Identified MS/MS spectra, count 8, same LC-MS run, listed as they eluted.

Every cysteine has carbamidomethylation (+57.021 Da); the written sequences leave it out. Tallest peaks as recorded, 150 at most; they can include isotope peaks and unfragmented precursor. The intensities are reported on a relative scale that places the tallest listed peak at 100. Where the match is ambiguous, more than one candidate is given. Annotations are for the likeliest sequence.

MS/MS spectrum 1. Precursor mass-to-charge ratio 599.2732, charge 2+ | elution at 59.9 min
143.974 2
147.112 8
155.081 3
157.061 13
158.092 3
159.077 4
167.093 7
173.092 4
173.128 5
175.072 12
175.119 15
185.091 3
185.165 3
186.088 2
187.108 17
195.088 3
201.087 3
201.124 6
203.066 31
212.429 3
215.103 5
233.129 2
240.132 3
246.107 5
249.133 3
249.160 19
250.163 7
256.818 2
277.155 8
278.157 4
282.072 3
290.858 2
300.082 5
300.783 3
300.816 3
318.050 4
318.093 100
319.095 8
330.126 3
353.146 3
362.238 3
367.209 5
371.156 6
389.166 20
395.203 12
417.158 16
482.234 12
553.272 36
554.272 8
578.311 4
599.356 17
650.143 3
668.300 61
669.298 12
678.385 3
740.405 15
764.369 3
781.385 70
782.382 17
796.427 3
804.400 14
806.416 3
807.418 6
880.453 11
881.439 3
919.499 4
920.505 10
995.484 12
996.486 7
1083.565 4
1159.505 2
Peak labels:
m/z 175.12: y1
m/z 395.20: y3
m/z 482.23: y4
m/z 553.27: y5
m/z 668.30: y6
m/z 781.39: y7
m/z 880.45: y8
m/z 995.48: y9
m/z 203.07: b2
m/z 318.09: b3
m/z 417.16: b4
m/z 158.09: y1-NH3
m/z 764.37: y7-NH3
m/z 300.08: b3-H2O
m/z 175.07: a2
m/z 389.17: a4
m/z 159.08: AS internal
m/z 187.11: DV-CO internal
m/z 215.10: DV internal
m/z 319.10: b3 M+1
m/z 554.27: y5 M+1
m/z 669.30: y6 M+1
m/z 782.38: y7 M+1
m/z 996.49: y9 M+1
Top hit: SDDVIN[+0.9840]ASGYR
Probability: 99%
Elemental formula: C49H76N14O21; Source protein: medium-chain acyl-CoA ligase (Acsm1, A0A0G2K125); Taxon: Rattus norvegicus; Precursor neutral mass: 1196.532 Da

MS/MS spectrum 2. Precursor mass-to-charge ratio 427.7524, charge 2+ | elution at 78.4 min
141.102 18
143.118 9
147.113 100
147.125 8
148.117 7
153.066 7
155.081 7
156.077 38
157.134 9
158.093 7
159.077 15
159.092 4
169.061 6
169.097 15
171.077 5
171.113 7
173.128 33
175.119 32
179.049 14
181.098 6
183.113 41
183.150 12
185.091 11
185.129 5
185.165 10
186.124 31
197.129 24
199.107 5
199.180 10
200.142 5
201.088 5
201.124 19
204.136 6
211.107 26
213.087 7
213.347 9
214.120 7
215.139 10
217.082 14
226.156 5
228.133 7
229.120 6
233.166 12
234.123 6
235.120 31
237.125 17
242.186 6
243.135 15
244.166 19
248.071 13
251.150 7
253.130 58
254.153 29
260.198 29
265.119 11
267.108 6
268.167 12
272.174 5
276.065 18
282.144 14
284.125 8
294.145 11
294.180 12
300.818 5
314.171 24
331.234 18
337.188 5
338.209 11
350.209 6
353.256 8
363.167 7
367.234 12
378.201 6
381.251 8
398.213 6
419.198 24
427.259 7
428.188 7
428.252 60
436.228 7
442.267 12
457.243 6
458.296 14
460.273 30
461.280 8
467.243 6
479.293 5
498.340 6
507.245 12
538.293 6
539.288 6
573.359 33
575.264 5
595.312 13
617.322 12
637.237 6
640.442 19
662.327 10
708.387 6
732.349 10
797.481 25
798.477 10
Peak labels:
m/z 147.11: y1
m/z 260.20: y2
m/z 331.23: y3
m/z 460.27: y4
m/z 573.36: y5
m/z 797.48: y7
m/z 169.06: b2
m/z 282.14: b3
m/z 595.31: b6
m/z 708.39: b7
m/z 242.19: y2-H2O
m/z 442.27: y4-H2O
m/z 254.15: a3
m/z 314.17: LEA internal
m/z 338.21: E[-18.0106]LL internal
m/z 148.12: y1 M+1
m/z 461.28: y4 M+1
m/z 798.48: y7 M+1
Top hit: GE[-18.0106]LLEAIK
Probability: 85%
Next best: anything else [15%]
Elemental formula: C39H67N9O12; Source protein: Superoxide dismutase [Mn], mitochondrial (Sod2, P07895); Taxon: Rattus norvegicus; Precursor neutral mass: 853.490 Da

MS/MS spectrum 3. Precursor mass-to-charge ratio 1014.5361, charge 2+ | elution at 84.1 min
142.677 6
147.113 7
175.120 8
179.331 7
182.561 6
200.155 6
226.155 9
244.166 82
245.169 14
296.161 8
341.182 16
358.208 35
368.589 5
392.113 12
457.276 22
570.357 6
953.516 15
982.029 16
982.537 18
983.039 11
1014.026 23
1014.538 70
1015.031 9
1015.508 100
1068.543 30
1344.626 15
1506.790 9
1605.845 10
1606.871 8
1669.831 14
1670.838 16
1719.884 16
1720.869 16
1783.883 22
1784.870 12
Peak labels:
m/z 147.11: y1
m/z 244.17: y2
m/z 358.21: y3
m/z 457.28: y4
m/z 570.36: y5
m/z 953.52: b8
m/z 1068.54: b9
m/z 1344.63: b11
m/z 1783.88: b15
m/z 226.16: y2-H2O
m/z 341.18: y3-NH3
m/z 1506.79: b13-CH4SO
m/z 982.03: p-CH4SO^2
m/z 1014.03: p^2
m/z 392.11: DM[+15.9949]E internal
m/z 245.17: y2 M+1
m/z 982.54: p-CH4SO^2 M+1
m/z 983.04: p-CH4SO^2 M+2
Top hit: RLQEQNAIDM[+15.9949]EIIVNPK picked at isotope +1
Probability: 99%
Elemental formula: C86H147N25O29S; Source protein: UTP--glucose-1-phosphate uridylyltransferase (Ugp2, A0A9K3Y8H8); Taxon: Rattus norvegicus; Precursor neutral mass: 2027.058 Da (M+1 peak)

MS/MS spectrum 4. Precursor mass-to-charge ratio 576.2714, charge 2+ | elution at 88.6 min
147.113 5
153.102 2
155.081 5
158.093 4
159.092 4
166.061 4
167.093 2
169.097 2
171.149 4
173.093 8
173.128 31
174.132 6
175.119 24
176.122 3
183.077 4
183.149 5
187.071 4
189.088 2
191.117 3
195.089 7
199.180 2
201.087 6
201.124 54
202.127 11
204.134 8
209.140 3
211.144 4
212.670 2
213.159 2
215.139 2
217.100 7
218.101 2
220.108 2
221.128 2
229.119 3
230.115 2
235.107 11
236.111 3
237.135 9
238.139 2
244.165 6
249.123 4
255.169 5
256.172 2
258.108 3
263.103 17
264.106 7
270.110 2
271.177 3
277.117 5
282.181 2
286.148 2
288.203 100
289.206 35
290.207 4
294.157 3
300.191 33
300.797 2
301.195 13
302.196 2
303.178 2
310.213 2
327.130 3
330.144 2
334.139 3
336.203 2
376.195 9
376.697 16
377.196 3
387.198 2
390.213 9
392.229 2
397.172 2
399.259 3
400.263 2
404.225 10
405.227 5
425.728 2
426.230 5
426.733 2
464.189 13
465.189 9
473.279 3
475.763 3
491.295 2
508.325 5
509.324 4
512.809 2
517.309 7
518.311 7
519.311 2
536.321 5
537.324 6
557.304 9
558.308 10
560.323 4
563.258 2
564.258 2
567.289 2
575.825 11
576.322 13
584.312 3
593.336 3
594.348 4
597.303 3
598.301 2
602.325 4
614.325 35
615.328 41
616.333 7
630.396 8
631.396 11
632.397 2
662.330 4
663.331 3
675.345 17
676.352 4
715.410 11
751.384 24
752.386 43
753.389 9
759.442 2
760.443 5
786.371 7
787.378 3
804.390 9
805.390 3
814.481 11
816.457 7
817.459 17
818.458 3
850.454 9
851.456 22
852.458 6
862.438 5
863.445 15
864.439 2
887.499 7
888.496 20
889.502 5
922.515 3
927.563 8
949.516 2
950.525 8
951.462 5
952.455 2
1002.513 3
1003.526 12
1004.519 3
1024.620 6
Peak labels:
m/z 147.11: y1
m/z 204.13: y2
m/z 390.21: y3
m/z 560.32: y5
m/z 675.35: y6
m/z 804.39: y7
m/z 951.46: y8
m/z 201.09: b2
m/z 786.37: y7-H2O
m/z 183.08: b2-H2O
m/z 330.14: b3-H2O
m/z 173.09: a2
m/z 159.09: imm(W)
m/z 676.35: y6 M+1
m/z 787.38: y7-H2O M+1
m/z 805.39: y7 M+1
Top hit: EAFEN[+0.9840]GLWGK
Probability: 90%
Elemental formula: C53H74N12O17; Source protein: Cytosolic 10-formyltetrahydrofolate dehydrogenase (Aldh1l1, P28037); Taxon: Rattus norvegicus; Precursor neutral mass: 1150.528 Da

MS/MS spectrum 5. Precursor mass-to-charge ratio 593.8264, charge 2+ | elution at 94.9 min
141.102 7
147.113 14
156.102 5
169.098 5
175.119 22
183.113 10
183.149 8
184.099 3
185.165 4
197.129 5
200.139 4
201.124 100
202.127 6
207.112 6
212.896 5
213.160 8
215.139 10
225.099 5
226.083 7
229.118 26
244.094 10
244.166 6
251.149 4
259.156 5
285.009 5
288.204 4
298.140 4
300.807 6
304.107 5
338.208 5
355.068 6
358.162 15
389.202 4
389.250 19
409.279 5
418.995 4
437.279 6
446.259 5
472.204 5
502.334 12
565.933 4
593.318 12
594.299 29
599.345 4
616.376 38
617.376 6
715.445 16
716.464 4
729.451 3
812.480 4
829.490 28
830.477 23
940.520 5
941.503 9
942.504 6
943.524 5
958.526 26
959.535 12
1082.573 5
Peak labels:
m/z 175.12: y1
m/z 288.20: y2
m/z 389.25: y3
m/z 502.33: y4
m/z 616.38: y5
m/z 715.45: y6
m/z 829.49: y7
m/z 958.53: y8
m/z 229.12: b2
m/z 358.16: b3
m/z 472.20: b4
m/z 599.35: y5-NH3
m/z 940.52: y8-H2O
m/z 941.50: y8-NH3
m/z 201.12: a2
m/z 197.13: IT-H2O internal
m/z 215.14: IT internal
m/z 244.09: Q[+0.9840]N internal
m/z 202.13: a2 M+1
m/z 617.38: y5 M+1
m/z 942.50: y8-NH3 M+1
m/z 959.54: y8 M+1
Top hit: DLQ[+0.9840]NVNITLR
Probability: 95%
Next best: DLQN[+0.9840]VNITLR [5%]
Elemental formula: C50H87N15O18; Precursor neutral mass: 1185.638 Da

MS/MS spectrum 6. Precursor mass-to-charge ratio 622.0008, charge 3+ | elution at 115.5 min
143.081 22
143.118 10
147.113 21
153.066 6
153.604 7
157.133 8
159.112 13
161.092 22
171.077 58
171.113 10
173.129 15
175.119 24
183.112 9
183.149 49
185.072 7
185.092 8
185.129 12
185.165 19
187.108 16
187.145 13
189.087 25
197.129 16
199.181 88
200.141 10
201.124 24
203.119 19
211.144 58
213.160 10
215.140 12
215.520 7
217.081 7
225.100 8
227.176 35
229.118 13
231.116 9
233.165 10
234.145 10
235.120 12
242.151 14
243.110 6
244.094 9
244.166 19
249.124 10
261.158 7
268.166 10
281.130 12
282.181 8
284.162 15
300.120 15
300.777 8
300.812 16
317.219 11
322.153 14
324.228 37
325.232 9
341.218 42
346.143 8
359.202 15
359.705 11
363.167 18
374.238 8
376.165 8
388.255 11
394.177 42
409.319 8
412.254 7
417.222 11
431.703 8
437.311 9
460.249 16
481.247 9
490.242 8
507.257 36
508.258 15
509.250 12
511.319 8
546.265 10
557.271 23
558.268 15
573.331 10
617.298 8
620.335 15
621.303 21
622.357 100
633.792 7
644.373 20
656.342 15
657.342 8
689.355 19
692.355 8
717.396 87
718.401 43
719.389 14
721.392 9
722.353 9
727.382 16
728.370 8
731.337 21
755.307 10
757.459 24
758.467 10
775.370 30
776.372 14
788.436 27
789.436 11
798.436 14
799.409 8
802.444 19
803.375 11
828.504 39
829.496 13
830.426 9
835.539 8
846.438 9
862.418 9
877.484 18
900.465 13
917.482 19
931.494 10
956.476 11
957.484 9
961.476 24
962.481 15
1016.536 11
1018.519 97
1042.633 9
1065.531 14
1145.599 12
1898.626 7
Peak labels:
m/z 147.11: y1
m/z 234.15: y2
m/z 394.18: y3
m/z 507.26: y4
m/z 717.40: y6
m/z 359.20: y6^2
m/z 788.44: y7
m/z 1016.54: y9
m/z 721.39: y13^2
m/z 187.11: b2
m/z 284.16: b3
m/z 961.48: b9
m/z 481.25: b9^2
m/z 1145.60: b11
m/z 376.17: y3-H2O
m/z 490.24: b5-H2O
m/z 159.11: a2
m/z 931.49: p^2
m/z 282.18: LAP internal
m/z 322.15: SPH internal
m/z 324.23: PII internal
m/z 325.23: PII internal M+1
m/z 359.71: y6^2 M+1
m/z 508.26: y4 M+1
m/z 718.40: y6 M+1
m/z 789.44: y7 M+1
m/z 962.48: b9 M+1
Top hit: VSPHSPLQDLAPIICSK picked at isotope +2
Probability: 99%
Elemental formula: C82H136N22O25S; Precursor neutral mass: 1862.981 Da (M+2 peak)

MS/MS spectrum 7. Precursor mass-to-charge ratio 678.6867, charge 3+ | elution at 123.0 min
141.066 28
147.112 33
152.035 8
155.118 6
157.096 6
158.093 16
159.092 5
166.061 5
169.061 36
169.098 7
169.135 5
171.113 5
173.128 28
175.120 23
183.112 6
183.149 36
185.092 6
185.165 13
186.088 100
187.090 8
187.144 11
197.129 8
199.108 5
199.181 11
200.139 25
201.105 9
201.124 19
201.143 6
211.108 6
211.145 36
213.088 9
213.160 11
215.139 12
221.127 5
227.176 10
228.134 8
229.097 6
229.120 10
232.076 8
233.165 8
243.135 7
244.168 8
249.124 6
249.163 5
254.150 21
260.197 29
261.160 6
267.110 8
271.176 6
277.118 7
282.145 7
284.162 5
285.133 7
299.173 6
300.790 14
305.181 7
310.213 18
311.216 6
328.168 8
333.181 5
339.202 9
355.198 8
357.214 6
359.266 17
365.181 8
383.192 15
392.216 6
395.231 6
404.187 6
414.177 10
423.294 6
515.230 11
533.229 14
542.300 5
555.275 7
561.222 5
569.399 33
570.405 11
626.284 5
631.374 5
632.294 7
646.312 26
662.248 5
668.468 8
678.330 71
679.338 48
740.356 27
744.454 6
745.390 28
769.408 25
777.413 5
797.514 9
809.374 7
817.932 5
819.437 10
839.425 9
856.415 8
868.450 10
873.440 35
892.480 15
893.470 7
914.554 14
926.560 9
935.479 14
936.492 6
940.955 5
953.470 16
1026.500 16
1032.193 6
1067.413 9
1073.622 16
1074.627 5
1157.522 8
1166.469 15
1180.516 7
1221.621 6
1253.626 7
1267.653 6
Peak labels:
m/z 147.11: y1
m/z 260.20: y2
m/z 359.27: y3
m/z 569.40: y5
m/z 668.47: y6
m/z 797.51: y7
m/z 926.56: y8
m/z 1073.62: y9
m/z 186.09: b2
m/z 299.17: b3
m/z 169.06: b2-NH3
m/z 282.15: b3-NH3
m/z 383.19: b4-NH3
m/z 158.09: a2
m/z 271.18: a3
m/z 310.21: VPI internal
m/z 414.18: FEH internal
m/z 423.29: PIVI internal
m/z 187.09: b2 M+1
m/z 311.22: VPI internal M+1
m/z 570.41: y5 M+1
m/z 1074.63: y9 M+1
Top hit: ANITFEHM[+15.9949]FEEVPIVIK picked at isotope +1
Probability: 98%
Elemental formula: C94H145N21O27S; Source protein: Eukaryotic translation initiation factor 3 subunit H (Eif3h, Q6P9U8); Taxon: Rattus norvegicus; Precursor neutral mass: 2033.038 Da (M+1 peak)

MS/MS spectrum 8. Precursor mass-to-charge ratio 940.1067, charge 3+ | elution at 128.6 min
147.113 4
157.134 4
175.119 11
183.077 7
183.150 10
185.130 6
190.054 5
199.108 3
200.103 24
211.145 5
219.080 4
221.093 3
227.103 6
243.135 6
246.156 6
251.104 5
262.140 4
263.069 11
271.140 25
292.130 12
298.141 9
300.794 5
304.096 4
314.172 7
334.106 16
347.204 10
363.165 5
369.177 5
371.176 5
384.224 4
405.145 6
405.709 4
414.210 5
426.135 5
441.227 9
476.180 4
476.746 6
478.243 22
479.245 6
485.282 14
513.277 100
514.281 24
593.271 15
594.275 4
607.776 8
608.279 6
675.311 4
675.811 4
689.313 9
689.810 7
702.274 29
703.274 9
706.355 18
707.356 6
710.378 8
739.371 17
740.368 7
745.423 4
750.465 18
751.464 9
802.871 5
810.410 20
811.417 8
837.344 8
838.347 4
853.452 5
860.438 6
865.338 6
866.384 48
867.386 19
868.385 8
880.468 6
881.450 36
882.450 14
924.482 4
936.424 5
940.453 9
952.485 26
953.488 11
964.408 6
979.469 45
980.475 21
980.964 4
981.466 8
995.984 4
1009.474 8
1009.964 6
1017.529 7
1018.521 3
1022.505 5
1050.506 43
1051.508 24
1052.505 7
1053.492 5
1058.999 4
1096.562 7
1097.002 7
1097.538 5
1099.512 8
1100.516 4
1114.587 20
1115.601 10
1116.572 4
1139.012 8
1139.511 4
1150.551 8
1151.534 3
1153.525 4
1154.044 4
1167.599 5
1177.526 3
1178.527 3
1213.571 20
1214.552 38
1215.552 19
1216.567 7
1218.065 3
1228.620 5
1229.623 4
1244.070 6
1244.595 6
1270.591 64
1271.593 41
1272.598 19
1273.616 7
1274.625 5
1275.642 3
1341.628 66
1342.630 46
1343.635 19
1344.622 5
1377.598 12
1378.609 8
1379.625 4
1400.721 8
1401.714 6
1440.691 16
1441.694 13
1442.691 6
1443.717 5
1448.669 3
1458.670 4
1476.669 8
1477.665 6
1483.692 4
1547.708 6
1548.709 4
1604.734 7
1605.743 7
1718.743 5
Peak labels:
m/z 175.12: y1
m/z 246.16: y2
m/z 347.20: y3
m/z 478.24: y4
m/z 593.27: y5
m/z 706.36: y6
m/z 866.38: y7
m/z 979.47: y8
m/z 1050.51: y9
m/z 1213.57: y10
m/z 1270.59: y11
m/z 1341.63: y12
m/z 1440.69: y13
m/z 414.21: b4
m/z 513.28: b5
m/z 739.37: b7
m/z 810.41: b8
m/z 405.71: b8^2
m/z 881.45: b9
m/z 441.23: b9^2
m/z 952.49: b10
m/z 476.75: b10^2
m/z 1099.51: b11
m/z 1214.55: b12
m/z 607.78: b12^2
m/z 1377.60: b13
m/z 689.31: b13^2
m/z 1476.67: b14
m/z 1547.71: b15
m/z 1604.73: b16
m/z 802.87: b16^2
m/z 1150.55: b12-CH4SO
m/z 1458.67: b14-H2O
m/z 485.28: a5
m/z 853.45: a9
m/z 157.13: AL-CO internal
m/z 185.13: AL internal
m/z 199.11: PE-CO internal
m/z 219.08: AM[+15.9949] internal
m/z 221.09: GY internal
m/z 227.10: PE internal
m/z 263.07: M[+15.9949]D internal
m/z 292.13: AGY internal
m/z 298.14: PEA internal
m/z 334.11: AM[+15.9949]D internal
m/z 363.17: AGYA internal
m/z 369.18: PEAA internal
m/z 405.15: AAM[+15.9949]D internal
m/z 426.14: M[+15.9949]DY internal
m/z 479.25: y4 M+1
m/z 514.28: b5 M+1
m/z 594.28: y5 M+1
m/z 608.28: b12^2 M+1
m/z 689.81: b13^2 M+1
m/z 707.36: y6 M+1
m/z 740.37: b7 M+1
m/z 811.42: b8 M+1
m/z 867.39: y7 M+1
m/z 868.39: y7 M+2
m/z 882.45: b9 M+1
m/z 953.49: b10 M+1
m/z 980.48: y8 M+1
m/z 1051.51: y9 M+1
m/z 1052.51: y9 M+2
m/z 1100.52: b11 M+1
m/z 1215.55: b12 M+1
m/z 1271.59: y11 M+1
m/z 1272.60: y11 M+2
m/z 1342.63: y12 M+1
m/z 1343.64: y12 M+2
m/z 1378.61: b13 M+1
m/z 1441.69: y13 M+1
m/z 1442.69: y13 M+2
m/z 1477.67: b14 M+1
m/z 1548.71: b15 M+1
m/z 1605.74: b16 M+1
Top hit: RGEAVPEAAAM[+15.9949]DYVAGYALCLDMTAR picked at isotope +1
Probability: 99%
Elemental formula: C119H189N33O40S3; Source protein: Oxaloacetate tautomerase FAHD1, mitochondrial (Fahd1, Q6AYQ8); Taxon: Rattus norvegicus; Precursor neutral mass: 2817.298 Da (M+1 peak)

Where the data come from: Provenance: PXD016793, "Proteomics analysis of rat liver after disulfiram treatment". The sample was sourced from Rattus norvegicus. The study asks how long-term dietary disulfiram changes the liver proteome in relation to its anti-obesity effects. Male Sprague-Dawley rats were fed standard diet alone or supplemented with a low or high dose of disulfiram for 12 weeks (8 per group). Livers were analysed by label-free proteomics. Sample conditions: strain: Sprague-Dawley; material: liver; treatment: disulfiram; dose: 100 mg/kg body weight; medium: standard diet; time: 12 weeks. Digestion of the proteins employed trypsin. The measurements used Q Exactive as the mass spectrometer and HCD for fragmentation.